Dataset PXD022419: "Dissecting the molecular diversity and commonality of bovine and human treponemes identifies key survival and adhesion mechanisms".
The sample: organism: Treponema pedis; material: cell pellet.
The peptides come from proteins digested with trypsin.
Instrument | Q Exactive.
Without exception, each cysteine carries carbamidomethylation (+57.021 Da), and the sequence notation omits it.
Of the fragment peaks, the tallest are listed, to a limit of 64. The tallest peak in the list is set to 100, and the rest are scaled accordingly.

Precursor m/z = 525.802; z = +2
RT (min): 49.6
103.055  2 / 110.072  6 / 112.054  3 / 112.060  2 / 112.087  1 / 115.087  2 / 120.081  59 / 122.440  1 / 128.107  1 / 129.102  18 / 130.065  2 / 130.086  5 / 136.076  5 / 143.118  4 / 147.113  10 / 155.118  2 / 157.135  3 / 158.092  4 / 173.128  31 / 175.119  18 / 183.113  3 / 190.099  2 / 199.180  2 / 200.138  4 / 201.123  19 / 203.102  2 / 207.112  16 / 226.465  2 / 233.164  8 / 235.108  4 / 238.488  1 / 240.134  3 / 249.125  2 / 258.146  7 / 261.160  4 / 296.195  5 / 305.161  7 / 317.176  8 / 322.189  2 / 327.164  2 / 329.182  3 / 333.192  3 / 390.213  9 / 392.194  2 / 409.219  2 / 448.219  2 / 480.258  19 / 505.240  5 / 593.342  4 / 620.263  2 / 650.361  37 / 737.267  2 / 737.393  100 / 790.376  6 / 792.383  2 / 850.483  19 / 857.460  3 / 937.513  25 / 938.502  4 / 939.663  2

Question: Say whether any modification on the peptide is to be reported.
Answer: No, none.

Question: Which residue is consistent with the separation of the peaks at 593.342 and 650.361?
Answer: Gap of 57.019 observed, consistent with residue mass 57.021 for glycine (G).

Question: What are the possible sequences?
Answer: {"LSISGIASFR": "confident, 99%"}

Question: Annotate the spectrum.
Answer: 112.087 -> immonium R-NH3, 120.081 -> immonium F, 158.092 -> y1-NH3, 173.128 -> a2, 175.119 -> y1, 183.113 -> b2-H2O, 201.123 -> b2, 207.112 -> int(SF-CO), 235.108 -> int(SF), 240.134 -> int(ISG-H2O), 258.146 -> int(ISG), 296.195 -> b3-H2O, 305.161 -> y2-NH3, 317.176 -> y6-NH3 2+, 322.189 -> y2, 329.182 -> int(SGIA), 392.194 -> y3-NH3, 409.219 -> y3, 480.258 -> y4, 593.342 -> y5, 650.361 -> y6, 737.393 -> y7, 850.483 -> y8, 937.513 -> y9

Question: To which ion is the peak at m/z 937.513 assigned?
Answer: The ion observed at m/z 937.513 is y9. It represents the last 9 residues (SISGIASFR), charge 1+.

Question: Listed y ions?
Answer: y1, y2, y3, y4, y5, y6, y7, y8 and y9.

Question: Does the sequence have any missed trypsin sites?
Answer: Missed sites: 0.